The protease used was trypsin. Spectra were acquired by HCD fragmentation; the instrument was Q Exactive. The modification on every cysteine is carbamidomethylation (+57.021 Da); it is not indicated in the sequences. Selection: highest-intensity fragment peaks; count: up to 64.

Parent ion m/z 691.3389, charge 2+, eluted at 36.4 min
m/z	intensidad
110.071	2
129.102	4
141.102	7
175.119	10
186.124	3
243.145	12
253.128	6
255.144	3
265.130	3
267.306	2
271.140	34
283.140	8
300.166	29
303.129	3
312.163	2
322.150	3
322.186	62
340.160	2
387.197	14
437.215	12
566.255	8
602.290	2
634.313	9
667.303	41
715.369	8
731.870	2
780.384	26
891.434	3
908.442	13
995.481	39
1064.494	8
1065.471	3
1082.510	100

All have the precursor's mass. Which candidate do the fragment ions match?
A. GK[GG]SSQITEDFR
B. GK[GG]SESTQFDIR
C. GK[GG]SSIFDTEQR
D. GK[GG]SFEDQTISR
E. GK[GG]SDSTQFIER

Option A: GK[GG]SSQITEDFR. b and y ions matched in the spectrum: 13 for A, 5 for B, 6 for C, 5 for D and 5 for E.

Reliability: 0.99
Assignments: 175.119 y(1), 322.186 y(2), 437.215 y(3), 566.255 y(4), 667.303 y(5), 780.384 y(6), 908.442 y(7), 995.481 y(8), 1082.510 y(9), 300.166 b(2), 387.197 b(3), 602.290 b(5), 715.369 b(6), 1064.494 y(9)-H2O, 1065.471 y(9)-NH3, 283.140 b(2)-NH3, 303.129 internal-SSQ